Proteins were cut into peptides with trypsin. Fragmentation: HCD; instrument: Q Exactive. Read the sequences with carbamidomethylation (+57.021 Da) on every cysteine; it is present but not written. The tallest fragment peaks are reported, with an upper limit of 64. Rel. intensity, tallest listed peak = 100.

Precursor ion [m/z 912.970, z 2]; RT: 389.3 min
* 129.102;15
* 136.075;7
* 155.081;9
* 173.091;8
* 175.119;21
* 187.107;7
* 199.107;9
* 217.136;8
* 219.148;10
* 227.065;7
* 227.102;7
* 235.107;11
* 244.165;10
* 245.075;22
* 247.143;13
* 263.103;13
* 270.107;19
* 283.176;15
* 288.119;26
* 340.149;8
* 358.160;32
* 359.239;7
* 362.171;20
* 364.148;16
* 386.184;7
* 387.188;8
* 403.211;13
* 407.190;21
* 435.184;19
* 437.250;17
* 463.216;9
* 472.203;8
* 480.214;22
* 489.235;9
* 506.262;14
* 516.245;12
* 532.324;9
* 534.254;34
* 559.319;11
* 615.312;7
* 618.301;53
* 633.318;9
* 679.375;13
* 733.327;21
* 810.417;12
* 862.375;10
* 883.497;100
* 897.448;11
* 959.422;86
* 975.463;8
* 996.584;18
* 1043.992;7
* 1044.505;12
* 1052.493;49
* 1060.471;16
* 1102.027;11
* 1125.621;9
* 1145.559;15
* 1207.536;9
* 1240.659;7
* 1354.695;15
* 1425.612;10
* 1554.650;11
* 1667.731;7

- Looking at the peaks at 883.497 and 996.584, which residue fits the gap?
  Observed 113.087, residue mass 113.084, matched to leucine or isoleucine (L/I).

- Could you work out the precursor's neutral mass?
  Multiplying (m/z − 1.00728) by 2 gives a neutral mass of 1823.925 Da.

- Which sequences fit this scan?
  {"EDLLNDEIPNIAEALR": "99%"}

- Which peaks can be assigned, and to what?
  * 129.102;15 n/a
* 136.075;7 n/a
* 155.081;9 n/a
* 173.091;8 n/a
* 175.119;21 y(1)
* 187.107;7 n/a
* 199.107;9 n/a
* 217.136;8 n/a
* 219.148;10 n/a
* 227.065;7 b(2)-H2O
* 227.102;7 n/a
* 235.107;11 n/a
* 244.165;10 n/a
* 245.075;22 b(2)
* 247.143;13 n/a
* 263.103;13 n/a
* 270.107;19 n/a
* 283.176;15 n/a
* 288.119;26 n/a
* 340.149;8 b(3)-H2O
* 358.160;32 b(3)
* 359.239;7 y(3)
* 362.171;20 n/a
* 364.148;16 n/a
* 386.184;7 n/a
* 387.188;8 n/a
* 403.211;13 n/a
* 407.190;21 n/a
* 435.184;19 n/a
* 437.250;17 n/a
* 463.216;9 n/a
* 472.203;8 int LNDE
* 480.214;22 n/a
* 489.235;9 n/a
* 506.262;14 n/a
* 516.245;12 n/a
* 532.324;9 n/a
* 534.254;34 n/a
* 559.319;11 y(5)
* 615.312;7 n/a
* 618.301;53 n/a
* 633.318;9 n/a
* 679.375;13 n/a
* 733.327;21 n/a
* 810.417;12 n/a
* 862.375;10 n/a
* 883.497;100 y(8)
* 897.448;11 n/a
* 959.422;86 n/a
* 975.463;8 n/a
* 996.584;18 y(9)
* 1043.992;7 n/a
* 1044.505;12 n/a
* 1052.493;49 n/a
* 1060.471;16 n/a
* 1102.027;11 n/a
* 1125.621;9 y(10)
* 1145.559;15 n/a
* 1207.536;9 n/a
* 1240.659;7 y(11)
* 1354.695;15 y(12)
* 1425.612;10 n/a
* 1554.650;11 n/a
* 1667.731;7 n/a
Probably co-isolated: ATDFVVPGPGKLEMSFTPEDGSAPMR (3+), giving b(2) 173.091, b(3) 288.119, y(3) 403.211, b(4) 435.184, b(5) 534.254, y(6) 618.301, b(6) 633.318, y(7) 733.327, y(8) 862.375, y(9) 959.422, y(10) 1060.471, y(11) 1207.536, y(13) 1425.612, y(14) 1554.650, y(15) 1667.731